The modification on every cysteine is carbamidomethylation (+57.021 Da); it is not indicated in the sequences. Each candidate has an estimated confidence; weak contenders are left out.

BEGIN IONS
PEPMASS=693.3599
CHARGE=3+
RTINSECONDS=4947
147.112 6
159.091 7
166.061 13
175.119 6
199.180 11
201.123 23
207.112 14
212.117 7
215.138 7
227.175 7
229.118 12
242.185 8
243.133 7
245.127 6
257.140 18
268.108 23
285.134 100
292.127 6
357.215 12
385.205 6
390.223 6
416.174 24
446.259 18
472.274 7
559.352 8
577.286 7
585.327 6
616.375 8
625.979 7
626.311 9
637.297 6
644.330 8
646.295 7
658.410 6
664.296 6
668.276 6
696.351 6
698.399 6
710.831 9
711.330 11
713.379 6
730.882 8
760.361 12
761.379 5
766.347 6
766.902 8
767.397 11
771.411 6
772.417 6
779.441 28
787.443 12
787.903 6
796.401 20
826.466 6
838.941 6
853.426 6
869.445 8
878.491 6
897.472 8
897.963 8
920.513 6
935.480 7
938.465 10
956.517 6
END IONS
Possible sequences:
#1 FHMFTKEELQEVIKDIA (almost certain)
Modifications: none; Precursor mass error: +1.2 ppm; Intensity explained: 36%; Observed mass: 2077.058 Da
Annotation: 446.259 y4, 658.410 y6, 897.472 y15++, 644.330 y16+++, 285.134 b2, 416.174 b3, 710.831 b11++, 760.361 b12++, 938.465 b15++, 637.297 b10-H2O++, 257.140 a2, 357.215 int(IKD), 711.330 b11++ 13C

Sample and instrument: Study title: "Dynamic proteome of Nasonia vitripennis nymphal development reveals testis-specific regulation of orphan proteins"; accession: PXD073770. Organism(s): Nasonia vitripennis. The proteins were cleaved with trypsin. These spectra were measured on Q Exactive HF.